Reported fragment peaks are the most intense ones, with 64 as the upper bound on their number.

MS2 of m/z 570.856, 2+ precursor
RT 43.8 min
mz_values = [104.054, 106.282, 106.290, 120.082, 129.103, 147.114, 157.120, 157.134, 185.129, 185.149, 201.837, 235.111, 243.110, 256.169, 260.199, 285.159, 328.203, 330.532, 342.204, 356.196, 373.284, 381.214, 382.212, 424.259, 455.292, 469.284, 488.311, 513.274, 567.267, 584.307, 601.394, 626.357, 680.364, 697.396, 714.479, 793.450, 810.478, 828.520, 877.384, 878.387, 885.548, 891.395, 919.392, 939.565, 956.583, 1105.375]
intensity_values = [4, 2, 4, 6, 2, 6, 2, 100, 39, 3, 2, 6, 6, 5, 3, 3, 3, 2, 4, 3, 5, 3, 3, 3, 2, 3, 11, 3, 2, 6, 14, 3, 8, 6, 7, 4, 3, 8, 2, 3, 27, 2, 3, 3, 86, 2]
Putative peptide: AIAGNLLDLLK
Estimated confidence: firm, 99%
Theoretical neutral mass: 1139.6914 Da; Protein match: PmbA protein (SAMN02745219_01742, A0A1M6GI57); Residues: 406-416; Cleavage: one end was not made by the enzyme; Order not shown by the fragments: A1-I2
Peaks accounted for:
157.13 a2
956.58 y9
185.13 b2
885.55 y8
601.39 y5
488.31 y4
828.52 y7
714.48 y6
243.11 int AGN
147.11 y1
256.17 b3
373.28 y3
342.20 int LLD
356.20 int IAGN
260.20 y2
285.16 int GNL
939.57 y9-NH3
129.10 y1-H2O
455.29 int LLDL

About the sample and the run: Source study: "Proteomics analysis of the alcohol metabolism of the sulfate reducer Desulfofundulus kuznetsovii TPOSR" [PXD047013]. Sample: Desulfofundulus sp. TPOSR. Experimental condition: strain: TPOSR (DSM 110707); genome: GCF_011393055.1; material: cells; treatment: methanol (20 mM) as electron donor; time: mid-exponential phase. Cleavage enzyme: trypsin. Fragment spectra were generated by HCD and measured on Orbitrap Exploris 480.